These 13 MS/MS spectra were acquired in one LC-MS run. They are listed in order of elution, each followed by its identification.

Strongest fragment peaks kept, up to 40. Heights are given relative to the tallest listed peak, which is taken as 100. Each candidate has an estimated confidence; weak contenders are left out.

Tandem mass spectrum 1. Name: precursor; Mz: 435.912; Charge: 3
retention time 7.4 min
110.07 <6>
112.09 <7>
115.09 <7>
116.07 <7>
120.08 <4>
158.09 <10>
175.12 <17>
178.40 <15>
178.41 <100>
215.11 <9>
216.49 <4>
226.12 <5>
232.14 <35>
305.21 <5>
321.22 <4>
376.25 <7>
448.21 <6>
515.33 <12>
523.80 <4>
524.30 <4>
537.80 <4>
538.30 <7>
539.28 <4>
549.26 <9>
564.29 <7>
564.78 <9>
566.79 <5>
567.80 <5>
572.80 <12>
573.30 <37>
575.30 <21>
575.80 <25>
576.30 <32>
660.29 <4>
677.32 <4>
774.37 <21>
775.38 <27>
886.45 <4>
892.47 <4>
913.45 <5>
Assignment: (tmtpro)-ARPQTSEGR
Posterior probability: 0.99
Modified residues: a TMTpro tag on the N-terminus
Elemental formula: C47[13C]7H93N17[15N]2O18
Source protein: Keratinocyte differentiation factor 1 (KDF1, Q8NAX2)
Peak assignments: y2 = 232.14, y7 = 774.37, y1 = 175.12, b2-NH3 = 515.33, y1-NH3 = 158.09, y5 = 549.26, y2-NH3 = 215.11, b1 = 376.25, imm R-NH3 = 112.09, y4 = 448.21, cleaved tag = 305.21, y8-NH3 = 913.45, b7^2 = 537.80, y6-NH3 = 660.29, y6 = 677.32

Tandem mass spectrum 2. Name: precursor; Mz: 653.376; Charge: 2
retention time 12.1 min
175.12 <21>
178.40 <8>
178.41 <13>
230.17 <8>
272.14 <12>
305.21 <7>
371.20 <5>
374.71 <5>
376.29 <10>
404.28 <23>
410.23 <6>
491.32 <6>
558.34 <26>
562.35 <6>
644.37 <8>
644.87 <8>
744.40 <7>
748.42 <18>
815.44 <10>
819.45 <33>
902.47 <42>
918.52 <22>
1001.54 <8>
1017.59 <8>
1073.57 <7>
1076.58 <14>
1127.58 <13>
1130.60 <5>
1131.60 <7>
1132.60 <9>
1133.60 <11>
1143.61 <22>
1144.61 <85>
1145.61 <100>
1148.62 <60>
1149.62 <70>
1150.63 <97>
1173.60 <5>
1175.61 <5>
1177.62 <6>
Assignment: (tmtpro)-VSAGEAVVNR
Posterior probability: 0.99
Modified residues: a TMTpro tag on the N-terminus
Elemental formula: C49[13C]7H97N15[15N]2O18
Source protein: Proteasome subunit beta type-9 (PSMB9, P28065)
Peak assignments: y9 = 902.47, b6 = 819.45, y5 = 558.34, b1 = 404.28, b7 = 918.52, y1 = 175.12, b5 = 748.42, y2-NH3 = 272.14, a1 = 376.29, y8 = 815.44, b8 = 1017.59, prec-NH3^2 = 644.87, prec-H2O^2 = 644.37, cleaved tag = 305.21, y7 = 744.40, b2 = 491.32, b3 = 562.35, y3-NH3 = 371.20

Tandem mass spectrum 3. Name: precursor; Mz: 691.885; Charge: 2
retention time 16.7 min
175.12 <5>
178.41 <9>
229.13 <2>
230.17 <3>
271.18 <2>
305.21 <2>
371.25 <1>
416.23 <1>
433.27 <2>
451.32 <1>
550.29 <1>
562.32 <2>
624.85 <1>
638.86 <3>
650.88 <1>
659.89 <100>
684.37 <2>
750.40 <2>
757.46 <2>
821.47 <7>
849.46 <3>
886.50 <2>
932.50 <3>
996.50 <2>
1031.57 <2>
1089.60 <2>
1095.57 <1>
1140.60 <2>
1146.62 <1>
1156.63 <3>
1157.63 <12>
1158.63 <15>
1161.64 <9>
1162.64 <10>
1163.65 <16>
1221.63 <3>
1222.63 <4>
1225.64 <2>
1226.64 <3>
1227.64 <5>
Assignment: (tmtpro)-QESTVM(ox)VLR
Posterior probability: 0.90
Modified residues: a TMTpro tag on the N-terminus and oxidation on M6
Elemental formula: C52[13C]7H104N14[15N]2O19S
Source protein: Poly(U)-binding-splicing factor PUF60 (PUF60, Q9UHX1)
Peak assignments: prec-CH4SO^2 = 659.89, a5 = 821.47, y1 = 175.12, b5 = 849.46, b6-CH4SO = 932.50, y8-CH4SO = 886.50, y7-CH4SO = 757.46, b1 = 433.27, b4 = 750.40, b7-CH4SO = 1031.57, b2 = 562.32, b6 = 996.50, cleaved tag = 305.21, y2-NH3 = 271.18, b7 = 1095.57

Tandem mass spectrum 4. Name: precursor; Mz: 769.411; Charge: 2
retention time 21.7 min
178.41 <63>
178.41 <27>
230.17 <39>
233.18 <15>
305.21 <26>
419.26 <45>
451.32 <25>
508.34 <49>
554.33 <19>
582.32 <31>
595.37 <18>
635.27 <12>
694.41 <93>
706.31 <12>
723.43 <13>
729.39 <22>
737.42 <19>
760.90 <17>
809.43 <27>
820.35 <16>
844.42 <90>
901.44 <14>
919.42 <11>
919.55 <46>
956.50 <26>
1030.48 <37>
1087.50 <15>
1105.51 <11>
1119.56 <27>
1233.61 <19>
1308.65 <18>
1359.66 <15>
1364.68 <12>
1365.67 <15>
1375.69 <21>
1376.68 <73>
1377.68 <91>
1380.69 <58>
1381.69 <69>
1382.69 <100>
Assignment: (tmtpro)-NYFDGEGK(tmtpro)
Posterior probability: 0.99
Modified residues: a TMTpro tag on the N-terminus and a TMTpro tag on K8
Elemental formula: C57[13C]14H106N12[15N]4O21
Source protein: Kinesin-like protein KIF23 (KIF23, Q02241)
Peak assignments: y4 = 694.41, b4 = 844.42, y2 = 508.34, b1 = 419.26, b6 = 1030.48, b2 = 582.32, y7 = 1119.56, y5 = 809.43, y6 = 956.50, cleaved tag = 305.21, y1 = 451.32, b3 = 729.39, a2 = 554.33, prec-NH3^2 = 760.90, b7 = 1087.50, b5 = 901.44

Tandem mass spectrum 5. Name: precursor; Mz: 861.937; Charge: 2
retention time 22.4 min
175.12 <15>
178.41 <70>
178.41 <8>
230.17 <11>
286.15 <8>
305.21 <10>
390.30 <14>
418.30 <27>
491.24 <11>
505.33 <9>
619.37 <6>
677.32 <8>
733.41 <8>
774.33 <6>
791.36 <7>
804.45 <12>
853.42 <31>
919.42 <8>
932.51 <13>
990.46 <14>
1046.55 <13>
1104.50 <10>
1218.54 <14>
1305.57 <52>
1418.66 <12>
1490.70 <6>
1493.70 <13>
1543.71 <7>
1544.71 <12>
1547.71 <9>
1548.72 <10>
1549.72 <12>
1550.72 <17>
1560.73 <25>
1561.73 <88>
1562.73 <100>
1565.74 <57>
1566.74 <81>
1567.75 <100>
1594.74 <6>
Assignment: (tmtpro)-LSNNAQNWGMQR
Posterior probability: 0.99
Modified residues: a TMTpro tag on the N-terminus
Elemental formula: C66[13C]7H116N22[15N]2O22S
Source protein: Bifunctional 3'-phosphoadenosine 5'-phosphosulfate synthase 1 (PAPSS1, O43252)
Peak assignments: y11 = 1305.57, prec-NH3^2 = 853.42, b1 = 418.30, y1 = 175.12, y8 = 990.46, y10 = 1218.54, a1 = 390.30, b7 = 1046.55, b6 = 932.51, b5 = 804.45, y4 = 491.24, y9 = 1104.50, cleaved tag = 305.21, b2 = 505.33, y7 = 919.42, y5 = 677.32, b4 = 733.41, y2-NH3 = 286.15, y6 = 791.36, b3 = 619.37, y6-NH3 = 774.33

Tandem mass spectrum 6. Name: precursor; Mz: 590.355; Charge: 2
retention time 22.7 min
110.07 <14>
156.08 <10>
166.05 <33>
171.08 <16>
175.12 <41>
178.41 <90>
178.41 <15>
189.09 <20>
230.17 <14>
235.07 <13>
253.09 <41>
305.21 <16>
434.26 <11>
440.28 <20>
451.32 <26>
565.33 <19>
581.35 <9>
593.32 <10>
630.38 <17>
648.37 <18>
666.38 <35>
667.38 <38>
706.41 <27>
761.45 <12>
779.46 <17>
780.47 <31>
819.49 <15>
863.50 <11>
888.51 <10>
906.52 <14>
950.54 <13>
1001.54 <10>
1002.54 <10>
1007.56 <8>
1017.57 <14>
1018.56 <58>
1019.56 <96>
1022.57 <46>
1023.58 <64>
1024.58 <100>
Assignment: (tmtpro)-NSSLLSVR
Posterior probability: 0.90
Modified residues: a TMTpro tag on the N-terminus
Elemental formula: C44[13C]7H91N13[15N]2O16
Source protein: Intermembrane lipid transfer protein VPS13D (VPS13D, Q5THJ4)
Peak assignments: y1 = 175.12, b4 = 706.41, a3 = 565.33, cleaved tag = 305.21, b5 = 819.49, b6 = 906.52, y7 = 761.45, b3 = 593.32, b6-H2O = 888.51, prec-H2O^2 = 581.35

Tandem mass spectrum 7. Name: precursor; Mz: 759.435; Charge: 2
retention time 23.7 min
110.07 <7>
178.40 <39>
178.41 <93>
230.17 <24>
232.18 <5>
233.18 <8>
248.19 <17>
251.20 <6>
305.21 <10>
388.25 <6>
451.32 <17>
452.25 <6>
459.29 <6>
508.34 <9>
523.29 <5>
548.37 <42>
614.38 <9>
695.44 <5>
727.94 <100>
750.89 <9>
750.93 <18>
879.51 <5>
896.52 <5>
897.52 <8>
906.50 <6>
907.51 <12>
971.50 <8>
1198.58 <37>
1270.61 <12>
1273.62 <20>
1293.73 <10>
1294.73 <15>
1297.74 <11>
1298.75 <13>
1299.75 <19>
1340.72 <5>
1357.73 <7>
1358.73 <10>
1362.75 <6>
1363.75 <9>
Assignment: (tmtpro)-M(ox)AVNSFPK(tmtpro)
Posterior probability: 0.90
Modified residues: a TMTpro tag on the N-terminus, oxidation on M1 and a TMTpro tag on K8
Elemental formula: C56[13C]14H114N12[15N]4O18S
Source protein: WW domain-containing adapter protein with coiled-coil (WAC, Q9BTA9)
Peak assignments: y2 = 548.37, y1 = 451.32, cleaved tag = 305.21, b2-CH4SO = 459.29, b6-CH4SO = 906.50, b1 = 452.25, b2 = 523.29, y3 = 695.44, y5 = 896.52

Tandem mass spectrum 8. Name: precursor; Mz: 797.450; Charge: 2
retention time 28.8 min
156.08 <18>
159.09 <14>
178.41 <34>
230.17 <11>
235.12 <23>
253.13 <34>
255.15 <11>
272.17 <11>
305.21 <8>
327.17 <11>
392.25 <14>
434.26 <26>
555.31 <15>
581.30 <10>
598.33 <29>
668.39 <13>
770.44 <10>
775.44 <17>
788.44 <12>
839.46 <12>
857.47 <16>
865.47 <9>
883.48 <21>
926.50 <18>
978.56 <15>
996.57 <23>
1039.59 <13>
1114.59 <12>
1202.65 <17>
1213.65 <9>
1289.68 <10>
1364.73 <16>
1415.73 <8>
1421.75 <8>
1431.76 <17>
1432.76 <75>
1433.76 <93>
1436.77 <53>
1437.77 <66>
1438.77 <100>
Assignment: (tmtpro)-SYIQSLPQTPR
Posterior probability: 0.99
Modified residues: a TMTpro tag on the N-terminus
Elemental formula: C65[13C]7H117N17[15N]2O21
Source protein: Mitogen-activated protein kinase 13 (MAPK13, O15264)
Peak assignments: y5 = 598.33, b6 = 996.57, b5 = 883.48, y8 = 926.50, y10 = 1202.65, b2 = 555.31, b6-H2O = 978.56, b1 = 392.25, y9 = 1039.59, b3 = 668.39, prec-H2O^2 = 788.44, int(PQT) = 327.17, y2 = 272.17, y2-NH3 = 255.15, y5-NH3 = 581.30, b5-H2O = 865.47, cleaved tag = 305.21

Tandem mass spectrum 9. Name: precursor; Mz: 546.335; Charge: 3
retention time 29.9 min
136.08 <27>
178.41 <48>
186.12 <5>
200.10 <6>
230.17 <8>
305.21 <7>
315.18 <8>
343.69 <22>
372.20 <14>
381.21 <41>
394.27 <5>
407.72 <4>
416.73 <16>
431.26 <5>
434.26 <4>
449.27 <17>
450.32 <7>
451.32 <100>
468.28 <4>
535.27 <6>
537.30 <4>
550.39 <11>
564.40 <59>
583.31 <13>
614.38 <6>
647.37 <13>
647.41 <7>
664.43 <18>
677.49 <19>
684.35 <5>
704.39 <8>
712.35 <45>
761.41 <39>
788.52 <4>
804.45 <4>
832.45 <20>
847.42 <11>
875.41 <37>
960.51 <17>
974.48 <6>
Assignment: (tmtpro)-GSPTGGAQLLK(tmtpro)
Posterior probability: 0.99
Modified residues: a TMTpro tag on the N-terminus and a TMTpro tag on K11
Elemental formula: C60[13C]14H127N15[15N]4O21
Source protein: Ribosomal RNA processing protein 1 homolog B (RRP1B, Q14684)
Peak assignments: y1 = 451.32, y2 = 564.40, b6 = 761.41, b7 = 832.45, y3 = 677.49, b8 = 960.51, b2 = 449.27, b4 = 647.37, b5 = 704.39, cleaved tag = 305.21, int(AQ) = 200.10, b2-H2O = 431.26, a7 = 804.45, y4-NH3 = 788.52

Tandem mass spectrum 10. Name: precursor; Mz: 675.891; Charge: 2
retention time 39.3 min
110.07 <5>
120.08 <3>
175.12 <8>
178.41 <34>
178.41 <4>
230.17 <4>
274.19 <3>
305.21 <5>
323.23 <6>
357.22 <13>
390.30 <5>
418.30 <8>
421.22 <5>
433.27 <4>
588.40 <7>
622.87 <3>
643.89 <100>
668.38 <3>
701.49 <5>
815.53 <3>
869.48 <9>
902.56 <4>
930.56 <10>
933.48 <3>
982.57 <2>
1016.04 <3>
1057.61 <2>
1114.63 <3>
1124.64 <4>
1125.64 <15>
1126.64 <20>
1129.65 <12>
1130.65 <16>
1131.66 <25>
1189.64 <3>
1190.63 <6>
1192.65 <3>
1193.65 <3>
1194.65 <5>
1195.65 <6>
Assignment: (tmtpro)-IGLINDM(ox)VR
Posterior probability: 0.90
Modified residues: a TMTpro tag on the N-terminus and oxidation on M7
Elemental formula: C52[13C]7H104N14[15N]2O17S
Source protein: Eukaryotic translation initiation factor 3 subunit A (EIF3A, Q14152)
Peak assignments: prec-CH4SO^2 = 643.89, y3-CH4SO = 357.22, b6 = 930.56, y8-CH4SO = 869.48, b1 = 418.30, y1 = 175.12, b3 = 588.40, a1 = 390.30, b4 = 701.49, y3 = 421.22, cleaved tag = 305.21, a6 = 902.56, y8 = 933.48, b5 = 815.53, y2 = 274.19

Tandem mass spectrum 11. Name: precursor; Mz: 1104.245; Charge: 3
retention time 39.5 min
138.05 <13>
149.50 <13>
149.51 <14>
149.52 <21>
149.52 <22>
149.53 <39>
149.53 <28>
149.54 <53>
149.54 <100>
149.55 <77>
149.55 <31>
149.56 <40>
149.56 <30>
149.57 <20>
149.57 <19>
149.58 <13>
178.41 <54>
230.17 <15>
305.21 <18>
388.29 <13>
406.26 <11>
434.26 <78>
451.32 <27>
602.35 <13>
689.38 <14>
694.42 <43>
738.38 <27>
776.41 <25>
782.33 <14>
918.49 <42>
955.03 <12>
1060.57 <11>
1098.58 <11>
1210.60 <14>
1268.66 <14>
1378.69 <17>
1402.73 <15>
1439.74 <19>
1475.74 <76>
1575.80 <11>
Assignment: (tmtpro)-EPASSPWASGEK(tmtpro)PPAGSEQDGWK(tmtpro)
Posterior probability: 0.90
Modified residues: a TMTpro tag on the N-terminus, a TMTpro tag on K12 and a TMTpro tag on K23
Elemental formula: C129[13C]21H227N31[15N]6O46
Source protein: Death-inducer obliterator 1 (DIDO1, Q9BTC0)
Peak assignments: b1 = 434.26, y11 = 1475.74, y3 = 694.42, b12^2 = 918.49, y11^2 = 738.38, y1 = 451.32, b5 = 776.41, cleaved tag = 305.21, y10 = 1378.69, y8 = 1210.60, b4 = 689.38, b3 = 602.35, a1 = 406.26, prec-NH3^3 = 1098.58

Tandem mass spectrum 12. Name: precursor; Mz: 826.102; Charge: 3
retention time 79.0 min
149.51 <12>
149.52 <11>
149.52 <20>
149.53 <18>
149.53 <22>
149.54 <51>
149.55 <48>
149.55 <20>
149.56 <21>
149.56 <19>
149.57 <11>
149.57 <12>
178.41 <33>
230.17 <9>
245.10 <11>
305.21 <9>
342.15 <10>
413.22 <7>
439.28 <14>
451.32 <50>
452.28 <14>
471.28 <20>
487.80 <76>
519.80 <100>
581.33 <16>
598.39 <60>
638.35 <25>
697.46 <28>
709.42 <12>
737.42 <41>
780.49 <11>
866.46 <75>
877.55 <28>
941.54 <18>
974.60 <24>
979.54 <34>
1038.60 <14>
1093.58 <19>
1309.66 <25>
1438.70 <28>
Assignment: (tmtpro)-FEGVELNTDEPPM(ox)VFK(tmtpro)
Posterior probability: 0.99
Modified residues: a TMTpro tag on the N-terminus, oxidation on M13 and a TMTpro tag on K16
Elemental formula: C100[13C]14H176N20[15N]4O34S
Source protein: Ubiquitin carboxyl-terminal hydrolase 14 (USP14, P54578)
Peak assignments: y6^2 = 519.80, y6-CH4SO^2 = 487.80, b5 = 866.46, y2 = 598.39, y1 = 451.32, b4 = 737.42, b6 = 979.54, b10 = 1438.70, y3 = 697.46, y5-CH4SO = 877.55, b9 = 1309.66, b3 = 638.35, y6-CH4SO = 974.60, y5^2 = 471.28, b7 = 1093.58, y5 = 941.54, b2 = 581.33, y5-CH4SO^2 = 439.28, y6 = 1038.60, b1 = 452.28, a4 = 709.42, int(PM(ox)) = 245.10, y4-CH4SO = 780.49, int(PPM(ox)) = 342.15, cleaved tag = 305.21

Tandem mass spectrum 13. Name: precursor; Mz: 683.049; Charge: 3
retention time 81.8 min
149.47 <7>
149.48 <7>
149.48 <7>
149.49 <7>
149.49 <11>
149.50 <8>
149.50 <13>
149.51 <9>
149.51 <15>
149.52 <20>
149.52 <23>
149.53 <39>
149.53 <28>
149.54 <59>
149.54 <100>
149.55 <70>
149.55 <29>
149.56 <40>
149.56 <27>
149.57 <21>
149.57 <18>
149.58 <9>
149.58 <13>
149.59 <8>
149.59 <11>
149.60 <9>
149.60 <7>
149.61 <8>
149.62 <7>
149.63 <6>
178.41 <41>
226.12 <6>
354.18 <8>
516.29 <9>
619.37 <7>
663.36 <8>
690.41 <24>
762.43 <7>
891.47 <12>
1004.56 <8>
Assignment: (tmtpro)-INSAPQQIEVFPPFR
Posterior probability: 0.90
Modified residues: a TMTpro tag on the N-terminus
Elemental formula: C89[13C]7H148N22[15N]2O25
Source protein: Nuclear pore membrane glycoprotein 210 (NUP210, Q8TEM1)
Peak assignments: b4 = 690.41, y7 = 891.47, y4 = 516.29, y8 = 1004.56, y5 = 663.36, b3 = 619.37, y6 = 762.43

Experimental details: This one is from Homo sapiens. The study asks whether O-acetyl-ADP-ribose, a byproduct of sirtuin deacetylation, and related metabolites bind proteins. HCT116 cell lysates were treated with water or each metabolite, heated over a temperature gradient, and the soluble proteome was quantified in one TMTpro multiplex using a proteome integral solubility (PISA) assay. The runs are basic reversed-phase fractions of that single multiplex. Experimental condition: strain: HCT116; material: cell lysate; extract: soluble fraction after 48-58 °C heat gradient; multiplexed treatments: water control, O-acetyl-ADP-ribose, ADP-ribose, nicotinamide, NAD, AMP (1 mM each). Proteins were proteolysed with trypsin. Acquisition: HCD on Orbitrap Fusion Lumos.